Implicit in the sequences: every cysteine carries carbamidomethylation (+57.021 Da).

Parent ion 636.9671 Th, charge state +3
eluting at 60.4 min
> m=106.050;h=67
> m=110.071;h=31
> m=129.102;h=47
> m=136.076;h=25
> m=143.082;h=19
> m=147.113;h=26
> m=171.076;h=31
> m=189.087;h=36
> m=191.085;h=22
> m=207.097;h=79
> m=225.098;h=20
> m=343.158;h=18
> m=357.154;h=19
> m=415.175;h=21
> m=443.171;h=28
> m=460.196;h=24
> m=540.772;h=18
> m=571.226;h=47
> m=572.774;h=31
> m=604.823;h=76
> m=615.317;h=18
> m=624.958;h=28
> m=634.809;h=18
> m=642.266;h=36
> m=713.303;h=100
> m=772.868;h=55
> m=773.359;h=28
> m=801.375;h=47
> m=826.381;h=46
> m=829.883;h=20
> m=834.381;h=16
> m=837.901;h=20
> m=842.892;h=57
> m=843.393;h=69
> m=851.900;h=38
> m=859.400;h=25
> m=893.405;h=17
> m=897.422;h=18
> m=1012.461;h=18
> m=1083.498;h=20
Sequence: SMSHQAAIASQRFEGTTS (confidence 99%)
PTMs: none; Elemental formula: C78H125N25O29S; Mass error: -0.1 ppm; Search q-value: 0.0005; Residues whose order the peaks leave open: S1-H4, S10-R12, F13-E14
Annotation: 713.303 = b7, 207.097 = y2, 843.393 = b16-NH3^2, 106.050 = y1, 842.892 = b16-H2O^2, 772.868 = b14^2, 571.226 = b5, 801.375 = b15^2, 826.381 = b8, 851.900 = b16^2, 642.266 = b6, 189.087 = y2-H2O, 110.071 = immonium H, 443.171 = b4, 191.085 = a2, 415.175 = a4, 1083.498 = y10, 225.098 = SH internal, 357.154 = b7^2, 143.082 = AA internal, 897.422 = b9, 634.809 = b12^2, 1012.461 = y9, 893.405 = b17-H2O^2

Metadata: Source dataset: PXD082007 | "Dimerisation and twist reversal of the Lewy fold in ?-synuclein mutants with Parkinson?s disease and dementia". The origin of the sample is Homo sapiens. The sample: material: brain; extract: sarkosyl-insoluble fraction; clinical group: Parkinson's disease; method: label-free LC-MS/MS, Q Exactive Plus. The sample was digested using trypsin. MS2 fragmentation method: HCD.